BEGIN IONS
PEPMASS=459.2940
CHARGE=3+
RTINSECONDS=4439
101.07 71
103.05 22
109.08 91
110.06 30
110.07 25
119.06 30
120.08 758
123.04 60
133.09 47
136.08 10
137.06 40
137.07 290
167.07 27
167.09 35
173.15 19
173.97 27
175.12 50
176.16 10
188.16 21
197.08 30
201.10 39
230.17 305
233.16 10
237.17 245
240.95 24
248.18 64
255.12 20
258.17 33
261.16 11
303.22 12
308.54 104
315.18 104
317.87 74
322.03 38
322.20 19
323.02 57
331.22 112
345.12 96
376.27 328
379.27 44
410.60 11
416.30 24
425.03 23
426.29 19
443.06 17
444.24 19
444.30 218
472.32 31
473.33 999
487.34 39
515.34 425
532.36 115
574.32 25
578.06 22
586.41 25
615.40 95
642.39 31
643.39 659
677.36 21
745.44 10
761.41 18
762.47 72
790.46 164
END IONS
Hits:
#1 [TMT6plex]-TLAQFLPK[TMT6plex] (99%)
Molecular formula: C60[13C]8H112N12[15N]2O15; Error: -2.8 ppm; Matched intensity: 70%; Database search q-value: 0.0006; From protein: Adhesion G protein-coupled receptor E5 (Adgre5, Q9Z0M6); Position in protein: 338-345; Precursor neutral mass: 1374.860 Da
Peak identities: 473.33 -> y2 | 120.08 -> immonium F | 643.39 -> b4 | 515.34 -> b3 | 376.27 -> y1 | 230.17 -> tag ion | 237.17 -> y2 2+ | 444.30 -> b2 | 790.46 -> b5 | 331.22 -> b1 | 615.40 -> a4 | 762.47 -> a5 | 101.07 -> immonium Q | 487.34 -> a3 | 586.41 -> y3 | 416.30 -> a2 | 426.29 -> b2-H2O | 303.22 -> a1 | 261.16 -> int(FL) | 233.16 -> int(FL-CO)

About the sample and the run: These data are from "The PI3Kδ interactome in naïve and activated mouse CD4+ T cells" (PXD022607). Sample source (organism): Mus musculus. Sample conditions: material: CD4+ T cell blasts; extract: streptavidin affinity purification; mixed: p110δ-AviTag vs control pull-down, unstimulated vs TCR-stimulated. The proteins had been digested by trypsin. The instrument in this experiment was Q Exactive Plus; ions were fragmented by HCD.